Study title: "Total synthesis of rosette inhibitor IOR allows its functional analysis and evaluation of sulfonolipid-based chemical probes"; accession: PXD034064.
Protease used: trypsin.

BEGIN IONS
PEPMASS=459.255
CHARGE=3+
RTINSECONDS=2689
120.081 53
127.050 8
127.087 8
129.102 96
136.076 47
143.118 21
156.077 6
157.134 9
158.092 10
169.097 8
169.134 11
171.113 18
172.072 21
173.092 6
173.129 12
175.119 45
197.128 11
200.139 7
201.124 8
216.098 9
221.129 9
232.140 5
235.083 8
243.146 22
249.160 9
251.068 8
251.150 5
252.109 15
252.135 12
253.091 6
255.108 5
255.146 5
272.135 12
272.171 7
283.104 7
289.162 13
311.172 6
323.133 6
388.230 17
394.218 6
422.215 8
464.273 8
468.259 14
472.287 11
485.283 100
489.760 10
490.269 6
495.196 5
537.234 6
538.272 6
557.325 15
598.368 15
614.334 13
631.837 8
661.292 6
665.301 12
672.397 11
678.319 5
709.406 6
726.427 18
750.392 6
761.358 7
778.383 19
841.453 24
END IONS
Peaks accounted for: y1 = 175.119, y2 = 289.162, y3 = 388.230, y4 = 485.283, y4^2 = 243.146, y5 = 598.368, y6 = 726.427, y7 = 841.453, y8^2 = 489.760, y11^2 = 631.837, b2 = 171.113, b7 = 778.383, y1-NH3 = 158.092, y2-NH3 = 272.135, y4-NH3 = 468.259, y6-NH3 = 709.406, y9-NH3^2 = 538.272, b7-NH3 = 761.358, a2 = 143.118, a7 = 750.392, int. PV-CO = 169.134, int. PV = 197.128, int. NH = 252.109, int. HN[+0.9840] = 253.091, int. PVN = 311.172, int. GINH = 422.215, int. NHN[+0.9840]Q = 495.196
ID: LGINHN[+0.9840]QLPVNR, probability 0.95
PTMs: deamidation on N6 | Elemental formula: C59H98N20O18 | Calculated monoisotopic mass: 1374.7368 Da | Intensity explained: 48% | Cleavages seen: 10 of 11 | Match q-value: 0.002 | Protein match: Catalase (PTSG_08456, F2UJR4) | Order not fixed by the main ion series: I3-N4